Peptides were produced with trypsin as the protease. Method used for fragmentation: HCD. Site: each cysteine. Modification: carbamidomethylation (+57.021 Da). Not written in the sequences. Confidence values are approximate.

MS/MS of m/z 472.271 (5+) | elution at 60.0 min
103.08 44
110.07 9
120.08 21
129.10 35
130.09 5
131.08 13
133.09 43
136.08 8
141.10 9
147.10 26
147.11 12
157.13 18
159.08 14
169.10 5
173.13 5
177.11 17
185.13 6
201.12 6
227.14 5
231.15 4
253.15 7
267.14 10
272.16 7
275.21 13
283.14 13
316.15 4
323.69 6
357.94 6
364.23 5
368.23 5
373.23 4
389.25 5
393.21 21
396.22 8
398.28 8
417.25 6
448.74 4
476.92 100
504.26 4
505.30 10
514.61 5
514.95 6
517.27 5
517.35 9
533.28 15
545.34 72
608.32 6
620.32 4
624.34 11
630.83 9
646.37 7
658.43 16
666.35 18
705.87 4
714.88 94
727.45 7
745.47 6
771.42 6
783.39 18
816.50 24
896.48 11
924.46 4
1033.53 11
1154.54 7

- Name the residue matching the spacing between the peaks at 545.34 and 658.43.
  The spacing comes out at 113.09. That corresponds to leucine or isoleucine (L/I), residue mass 113.08.

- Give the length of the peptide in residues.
  21 residues long.

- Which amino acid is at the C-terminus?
  The residue is lysine (K).

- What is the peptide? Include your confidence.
  1. KLVGFISAIPANIHIYDTEKK, probability 99%

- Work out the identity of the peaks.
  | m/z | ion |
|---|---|
| 476.92 | y12^3 |
| 714.88 | y12^2 |
| 545.34 | b5 |
| 129.10 | y1-H2O |
| 816.50 | b8 |
| 120.08 | Imm-F |
| 783.39 | y6 |
| 666.35 | y11^2 |
| 157.13 | internal AI-CO |
| 658.43 | b6 |
| 533.28 | internal PANIH |
| 159.08 | internal SA |
| 131.08 | internal SA-CO |
| 283.14 | internal PAN |
| 275.21 | y2 |
| 147.11 | y1 |
| 1033.53 | y8 |
| 896.48 | y7 |
| 505.30 | y4 |
| 630.83 | y10^2 |
| 141.10 | internal PA-CO |
| 517.35 | a5 |
| 110.07 | Imm-H |
| 396.22 | internal IPAN |
| 398.28 | b4 |
| 136.08 | Imm-Y |
| 646.37 | internal PANIHI |
| 727.45 | b7-H2O |
| 272.16 | internal ISA |
| 771.42 | y13^2 |
| 185.13 | internal AI |
| 514.95 | y13^3 iso1 |
| 201.12 | internal IS |
| 417.25 | internal LVGF |
| 745.47 | b7 |
| 517.27 | y8^2 |
| 173.13 | internal IS-CO |
| 130.09 | y1-NH3 |
| 169.10 | internal PA |
| 364.23 | b7-H2O^2 |
| 514.61 | y13^3 |
| 620.32 | y5 |
| 373.23 | b7^2 |
| 705.87 | y12-H2O^2 |
| 448.74 | y7^2 |

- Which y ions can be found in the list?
  y1, y2, y4, y5, y6, y7, y8, y10, y11, y12 and y13.

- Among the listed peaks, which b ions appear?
  b4, b5, b6, b7 and b8.

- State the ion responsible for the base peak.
  m/z 476.92: y12^3, the last 12 residues (PANIHIYDTEKK), charge 3+.